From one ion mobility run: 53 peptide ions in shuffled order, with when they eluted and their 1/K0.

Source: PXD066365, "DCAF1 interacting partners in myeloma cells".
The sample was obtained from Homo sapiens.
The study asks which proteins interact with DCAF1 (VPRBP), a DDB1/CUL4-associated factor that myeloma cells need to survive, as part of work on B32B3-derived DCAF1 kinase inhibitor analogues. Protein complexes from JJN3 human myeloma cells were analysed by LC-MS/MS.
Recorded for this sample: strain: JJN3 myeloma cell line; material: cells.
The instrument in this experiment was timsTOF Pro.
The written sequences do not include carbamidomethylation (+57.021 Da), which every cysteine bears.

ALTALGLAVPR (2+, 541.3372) RT 80.5 min; 1/K0 = 0.907
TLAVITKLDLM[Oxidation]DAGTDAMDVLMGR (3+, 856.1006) RT 110.1 min; 1/K0 = 1.083
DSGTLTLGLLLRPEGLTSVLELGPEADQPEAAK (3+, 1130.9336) RT 113.5 min; 1/K0 = 1.165
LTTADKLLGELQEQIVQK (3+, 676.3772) RT 98.1 min; 1/K0 = 0.869
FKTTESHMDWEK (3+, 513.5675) RT 41.5 min; 1/K0 = 0.807
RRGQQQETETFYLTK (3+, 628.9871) RT 42.0 min; 1/K0 = 0.817
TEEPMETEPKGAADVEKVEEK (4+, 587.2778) RT 51.2 min; 1/K0 = 0.879
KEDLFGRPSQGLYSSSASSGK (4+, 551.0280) RT 54.1 min; 1/K0 = 0.846
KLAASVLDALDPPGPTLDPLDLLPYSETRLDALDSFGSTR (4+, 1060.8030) RT 114.3 min; 1/K0 = 1.089
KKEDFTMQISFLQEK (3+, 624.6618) RT 78.7 min; 1/K0 = 0.822
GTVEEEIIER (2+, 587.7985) RT 58.5 min; 1/K0 = 0.879
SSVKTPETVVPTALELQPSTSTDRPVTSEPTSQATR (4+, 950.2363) RT 77.2 min; 1/K0 = 0.968
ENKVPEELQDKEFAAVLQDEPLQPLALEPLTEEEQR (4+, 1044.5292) RT 106.1 min; 1/K0 = 0.996
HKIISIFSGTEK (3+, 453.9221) RT 49.0 min; 1/K0 = 0.777
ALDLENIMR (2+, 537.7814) RT 84.3 min; 1/K0 = 0.846
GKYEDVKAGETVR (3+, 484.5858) RT 17.3 min; 1/K0 = 0.784
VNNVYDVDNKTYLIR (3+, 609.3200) RT 67.4 min; 1/K0 = 0.847
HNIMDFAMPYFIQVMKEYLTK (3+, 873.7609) RT 117.9 min; 1/K0 = 1.105
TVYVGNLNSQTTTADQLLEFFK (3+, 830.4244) RT 109.2 min; 1/K0 = 1.021
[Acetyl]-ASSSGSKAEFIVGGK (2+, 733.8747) RT 54.7 min; 1/K0 = 1.031
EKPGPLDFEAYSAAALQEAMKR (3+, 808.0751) RT 98.7 min; 1/K0 = 1.016
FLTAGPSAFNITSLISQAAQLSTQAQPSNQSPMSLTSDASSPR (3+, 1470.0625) RT 115.6 min; 1/K0 = 1.341
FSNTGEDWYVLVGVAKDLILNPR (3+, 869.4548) RT 115.2 min; 1/K0 = 1.096
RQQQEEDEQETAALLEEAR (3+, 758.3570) RT 67.5 min; 1/K0 = 0.977
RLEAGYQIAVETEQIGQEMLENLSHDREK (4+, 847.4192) RT 108.3 min; 1/K0 = 1.012
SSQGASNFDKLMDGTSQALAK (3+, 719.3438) RT 76.5 min; 1/K0 = 0.890
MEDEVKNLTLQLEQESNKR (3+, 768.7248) RT 77.7 min; 1/K0 = 1.008
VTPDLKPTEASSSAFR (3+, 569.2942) RT 56.2 min; 1/K0 = 0.797
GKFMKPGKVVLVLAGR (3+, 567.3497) RT 59.4 min; 1/K0 = 0.835
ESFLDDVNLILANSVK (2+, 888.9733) RT 113.8 min; 1/K0 = 1.113
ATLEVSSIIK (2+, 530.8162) RT 71.7 min; 1/K0 = 0.846
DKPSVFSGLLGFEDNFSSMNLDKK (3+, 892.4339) RT 104.4 min; 1/K0 = 1.008
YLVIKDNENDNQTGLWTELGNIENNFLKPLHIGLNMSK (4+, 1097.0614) RT 114.1 min; 1/K0 = 1.075
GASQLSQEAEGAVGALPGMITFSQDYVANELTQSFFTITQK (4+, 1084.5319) RT 118.9 min; 1/K0 = 1.276
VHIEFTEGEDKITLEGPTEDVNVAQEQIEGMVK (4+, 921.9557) RT 100.1 min; 1/K0 = 1.070
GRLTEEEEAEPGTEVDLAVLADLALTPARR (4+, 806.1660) RT 104.6 min; 1/K0 = 1.031
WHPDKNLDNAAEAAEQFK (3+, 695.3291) RT 70.4 min; 1/K0 = 0.848
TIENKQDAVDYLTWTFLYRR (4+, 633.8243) RT 98.6 min; 1/K0 = 0.893
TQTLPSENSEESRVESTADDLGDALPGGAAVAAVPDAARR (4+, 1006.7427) RT 90.7 min; 1/K0 = 1.143
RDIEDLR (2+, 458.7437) RT 36.1 min; 1/K0 = 0.780
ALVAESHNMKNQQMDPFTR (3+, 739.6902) RT 57.6 min; 1/K0 = 0.930
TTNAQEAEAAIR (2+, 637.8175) RT 43.0 min; 1/K0 = 0.879
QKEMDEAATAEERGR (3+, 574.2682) RT 32.7 min; 1/K0 = 0.841
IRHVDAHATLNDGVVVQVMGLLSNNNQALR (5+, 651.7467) RT 128.4 min; 1/K0 = 0.924
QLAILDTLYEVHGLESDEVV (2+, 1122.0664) RT 111.0 min; 1/K0 = 1.227
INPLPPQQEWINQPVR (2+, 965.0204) RT 83.0 min; 1/K0 = 1.126
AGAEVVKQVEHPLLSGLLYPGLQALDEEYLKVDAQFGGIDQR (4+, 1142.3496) RT 112.6 min; 1/K0 = 1.068
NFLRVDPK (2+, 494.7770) RT 43.1 min; 1/K0 = 0.841
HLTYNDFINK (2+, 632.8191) RT 57.7 min; 1/K0 = 0.941
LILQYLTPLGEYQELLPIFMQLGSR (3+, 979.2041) RT 118.9 min; 1/K0 = 1.148
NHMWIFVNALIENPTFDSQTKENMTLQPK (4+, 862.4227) RT 103.5 min; 1/K0 = 1.025
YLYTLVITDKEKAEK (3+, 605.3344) RT 128.0 min; 1/K0 = 0.863
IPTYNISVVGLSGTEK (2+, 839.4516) RT 87.0 min; 1/K0 = 1.054